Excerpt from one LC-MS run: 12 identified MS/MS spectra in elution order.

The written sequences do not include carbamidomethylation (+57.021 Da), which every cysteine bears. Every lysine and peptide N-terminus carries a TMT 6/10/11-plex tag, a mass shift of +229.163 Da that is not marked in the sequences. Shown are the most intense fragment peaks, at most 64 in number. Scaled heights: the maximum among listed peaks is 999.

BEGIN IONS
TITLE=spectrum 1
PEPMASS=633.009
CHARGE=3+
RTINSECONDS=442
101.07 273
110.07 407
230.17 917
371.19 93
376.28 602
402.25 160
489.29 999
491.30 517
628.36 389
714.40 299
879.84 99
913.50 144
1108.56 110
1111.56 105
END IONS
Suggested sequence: TASPQQAQEVHDK (99%)
Monoisotopic mass: 1896.0107 Da
Cleavages seen: 7 of 12
Precursor neutral mass: 1896.005 Da
Residues whose order the peaks leave open: T1-A2, P4-Q5, Q6-A7, Q8-V10
Ions assigned:
* 376.28 = y1
* 491.30 = y2
* 628.36 = y3
* 402.25 = b2
* 489.29 = b3
* 714.40 = b5
* 913.50 = b7
* 101.07 = Imm-Q
* 110.07 = Imm-H
* 230.17 = intact tag

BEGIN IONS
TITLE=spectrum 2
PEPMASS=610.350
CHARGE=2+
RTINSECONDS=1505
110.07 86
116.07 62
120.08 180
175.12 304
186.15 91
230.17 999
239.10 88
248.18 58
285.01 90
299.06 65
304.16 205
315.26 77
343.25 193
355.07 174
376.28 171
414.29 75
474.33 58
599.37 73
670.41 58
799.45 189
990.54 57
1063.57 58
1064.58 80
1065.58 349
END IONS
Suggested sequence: LAQGAEFVR (99%)
Monoisotopic mass: 1218.6924 Da
Cleavages seen: 6 of 8
Precursor neutral mass: 1218.685 Da
Residues whose order the peaks leave open: Q3-G4, F7-V8
Ions assigned:
* 175.12 = y1
* 343.25 = b1
* 414.29 = b2
* 599.37 = b4
* 670.41 = b5
* 799.45 = b6
* 315.26 = a1
* 120.08 = Imm-F
* 230.17 = intact tag

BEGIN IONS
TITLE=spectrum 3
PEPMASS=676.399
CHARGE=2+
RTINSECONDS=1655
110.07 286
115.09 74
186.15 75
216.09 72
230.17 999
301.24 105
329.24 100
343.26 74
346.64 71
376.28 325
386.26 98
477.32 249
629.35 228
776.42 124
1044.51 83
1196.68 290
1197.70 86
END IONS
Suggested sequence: VGNEFVTK (99%)
Monoisotopic mass: 1350.7913 Da
Cleavages seen: 6 of 7
Precursor neutral mass: 1350.783 Da
Residues whose order the peaks leave open: N3-E4
Ions assigned:
* 376.28 = y1
* 477.32 = y2
* 329.24 = b1
* 386.26 = b2
* 629.35 = b4
* 776.42 = b5
* 301.24 = a1
* 230.17 = intact tag

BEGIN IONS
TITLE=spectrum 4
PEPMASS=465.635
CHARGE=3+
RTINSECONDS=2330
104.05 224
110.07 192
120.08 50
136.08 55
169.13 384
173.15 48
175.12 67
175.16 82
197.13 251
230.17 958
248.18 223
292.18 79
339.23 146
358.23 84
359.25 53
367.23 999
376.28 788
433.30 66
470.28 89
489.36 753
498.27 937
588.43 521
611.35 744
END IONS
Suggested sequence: HMLPVVLK (99%)
Monoisotopic mass: 1393.8885 Da
Cleavages seen: 6 of 7
Precursor neutral mass: 1393.883 Da
Residues whose order the peaks leave open: P4-V5
Ions assigned:
* 376.28 = y1
* 489.36 = y2
* 588.43 = y3
* 367.23 = b1
* 498.27 = b2
* 611.35 = b3
* 359.25 = y1-NH3
* 339.23 = a1
* 470.28 = a2
* 169.13 = int. PV-CO
* 197.13 = int. PV
* 104.05 = Imm-M
* 110.07 = Imm-H
* 230.17 = intact tag

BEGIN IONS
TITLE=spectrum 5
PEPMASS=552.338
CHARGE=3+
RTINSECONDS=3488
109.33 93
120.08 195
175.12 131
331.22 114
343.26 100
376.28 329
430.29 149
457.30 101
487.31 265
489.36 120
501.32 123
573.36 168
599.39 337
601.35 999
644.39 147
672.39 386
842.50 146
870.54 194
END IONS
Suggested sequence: TVGNALGITPTIIR (99%)
Monoisotopic mass: 1653.9980 Da
Cleavages seen: 9 of 13
Precursor neutral mass: 1653.992 Da
Residues whose order the peaks leave open: I8-T9, P10-I13
Ions assigned:
* 175.12 = y1
* 599.39 = y5
* 870.54 = y8
* 331.22 = b1
* 430.29 = b2
* 487.31 = b3
* 601.35 = b4
* 672.39 = b5
* 842.50 = b7
* 573.36 = a4
* 644.39 = a5

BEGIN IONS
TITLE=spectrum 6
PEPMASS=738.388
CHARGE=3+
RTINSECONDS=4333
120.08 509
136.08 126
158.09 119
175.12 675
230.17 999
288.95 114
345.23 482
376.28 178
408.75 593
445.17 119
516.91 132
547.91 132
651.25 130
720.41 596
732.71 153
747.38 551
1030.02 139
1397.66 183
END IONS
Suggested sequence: NKDQGTFEDFVEGLR (90%)
Monoisotopic mass: 2212.1530 Da
Cleavages seen: 4 of 14
Precursor neutral mass: 2212.142 Da
Residues whose order the peaks leave open: N1-D3, Q4-D9, F10-E12, G13-L14
Ions assigned:
* 175.12 = y1
* 345.23 = y3
* 720.41 = y6
* 1397.66 = y12
* 408.75 = b3²⁺
* 747.38 = b9²⁺
* 158.09 = y1-NH3
* 732.71 = precursor-NH3³⁺
* 120.08 = Imm-F
* 230.17 = intact tag

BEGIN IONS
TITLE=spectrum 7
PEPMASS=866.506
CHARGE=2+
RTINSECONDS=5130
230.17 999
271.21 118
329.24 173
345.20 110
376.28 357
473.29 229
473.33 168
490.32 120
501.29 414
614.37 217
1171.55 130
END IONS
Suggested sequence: DGVILCELINK (99%)
Monoisotopic mass: 1731.0006 Da
Cleavages seen: 5 of 10
Precursor neutral mass: 1730.997 Da
Residues whose order the peaks leave open: G2-V3, L5-I9
Ions assigned:
* 376.28 = y1
* 490.32 = y2
* 345.20 = b1
* 501.29 = b3
* 614.37 = b4
* 473.29 = a3
* 230.17 = intact tag

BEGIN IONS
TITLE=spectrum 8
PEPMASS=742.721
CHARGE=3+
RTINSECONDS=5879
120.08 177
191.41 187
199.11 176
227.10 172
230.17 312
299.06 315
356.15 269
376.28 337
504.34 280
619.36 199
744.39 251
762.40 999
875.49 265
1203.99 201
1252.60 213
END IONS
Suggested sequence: MSNLSLVPEEFMDQK (90%)
Monoisotopic mass: 2225.1478 Da
Cleavages seen: 5 of 14
Precursor neutral mass: 2225.141 Da
Residues whose order the peaks leave open: M1-S5, V7-M12
Ions assigned:
* 376.28 = y1
* 504.34 = y2
* 619.36 = y3
* 762.40 = b5
* 875.49 = b6
* 744.39 = b5-H2O
* 199.11 = int. PE-CO
* 227.10 = int. PE
* 356.15 = int. PEE
* 120.08 = Imm-F
* 230.17 = intact tag

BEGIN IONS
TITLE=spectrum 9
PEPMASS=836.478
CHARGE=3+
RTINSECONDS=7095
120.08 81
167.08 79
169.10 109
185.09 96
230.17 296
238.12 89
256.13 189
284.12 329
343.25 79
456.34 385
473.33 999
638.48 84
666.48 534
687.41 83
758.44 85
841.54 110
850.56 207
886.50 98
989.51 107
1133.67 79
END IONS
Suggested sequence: ILPLPSPADFMSPAPSALPK (90%)
Monoisotopic mass: 2506.4275 Da
Cleavages seen: 7 of 19
Precursor neutral mass: 2506.412 Da
Residues whose order the peaks leave open: P3-L4, P5-S6, P7-D9, F10-A14, P15-L18, P19-K20
Ions assigned:
* 473.33 = y2
* 841.54 = y6
* 343.25 = b1
* 456.34 = b2
* 666.48 = b4
* 850.56 = b6
* 1133.67 = b9
* 638.48 = a4
* 167.08 = int. PS-H2O
* 169.10 = int. PA
* 185.09 = int. PS
* 238.12 = int. SPA-H2O
* 256.13 = int. SPA
* 284.12 = int. PAD
* 120.08 = Imm-F
* 230.17 = intact tag

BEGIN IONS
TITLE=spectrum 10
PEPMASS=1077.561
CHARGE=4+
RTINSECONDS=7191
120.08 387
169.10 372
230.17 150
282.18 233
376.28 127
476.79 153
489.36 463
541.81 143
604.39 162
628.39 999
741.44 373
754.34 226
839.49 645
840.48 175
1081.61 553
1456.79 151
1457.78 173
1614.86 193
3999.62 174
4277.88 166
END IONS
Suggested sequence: LIGDPNLEFVEMPALAPPEIAMDPTLAAQYEHDLK (90%)
Monoisotopic mass: 4306.2311 Da
Cleavages seen: 9 of 34
Precursor neutral mass: 4306.215 Da
Residues whose order the peaks leave open: L1-D4, P5-N6, L7-E8, F9-E11, M12-D23, P24-E31
Ions assigned:
* 376.28 = y1
* 489.36 = y2
* 604.39 = y3
* 741.44 = y4
* 1614.86 = y12
* 628.39 = b4
* 839.49 = b6
* 1081.61 = b8
* 1456.79 = b11
* 169.10 = int. PA
* 282.18 = int. PAL
* 120.08 = Imm-F
* 230.17 = intact tag

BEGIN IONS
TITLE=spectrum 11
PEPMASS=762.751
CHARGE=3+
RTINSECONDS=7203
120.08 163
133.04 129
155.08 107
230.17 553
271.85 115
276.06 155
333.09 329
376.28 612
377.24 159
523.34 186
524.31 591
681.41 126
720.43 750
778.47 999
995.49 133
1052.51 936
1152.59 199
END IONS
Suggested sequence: FFPVCDGVMLLPGTFK (99%)
Monoisotopic mass: 2285.2358 Da
Cleavages seen: 9 of 15
Precursor neutral mass: 2285.231 Da
Residues whose order the peaks leave open: P3-V4, C5-D6, V8-L11, G13-T14
Ions assigned:
* 376.28 = y1
* 523.34 = y2
* 681.41 = y4
* 778.47 = y5
* 377.24 = b1
* 524.31 = b2
* 720.43 = b4
* 995.49 = b6
* 1052.51 = b7
* 155.08 = int. PG
* 276.06 = int. CD
* 333.09 = int. CDG
* 120.08 = Imm-F
* 133.04 = Imm-C(cam)
* 230.17 = intact tag

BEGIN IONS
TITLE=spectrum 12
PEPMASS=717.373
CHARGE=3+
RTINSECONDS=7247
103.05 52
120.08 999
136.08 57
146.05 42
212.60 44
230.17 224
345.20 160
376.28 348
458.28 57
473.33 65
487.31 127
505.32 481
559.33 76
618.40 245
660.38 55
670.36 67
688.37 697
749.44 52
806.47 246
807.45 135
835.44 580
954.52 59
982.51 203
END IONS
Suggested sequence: DLTEFFSQFGMIEK (99%)
Monoisotopic mass: 2149.1171 Da
Cleavages seen: 11 of 13
Precursor neutral mass: 2149.097 Da
Residues whose order the peaks leave open: S7-F9
Ions assigned:
* 376.28 = y1
* 505.32 = y2
* 618.40 = y3
* 749.44 = y4
* 806.47 = y5
* 345.20 = b1
* 458.28 = b2
* 559.33 = b3
* 688.37 = b4
* 835.44 = b5
* 982.51 = b6
* 487.31 = y2-H2O
* 670.36 = b4-H2O
* 660.38 = a4
* 807.45 = a5
* 120.08 = Imm-F
* 230.17 = intact tag

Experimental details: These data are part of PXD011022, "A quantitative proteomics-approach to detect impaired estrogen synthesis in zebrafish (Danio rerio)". Source species: Danio rerio. Sample conditions: material: testis; time: 21 days exposure. The digest was prepared with trypsin. The peptides were measured on Q Exactive.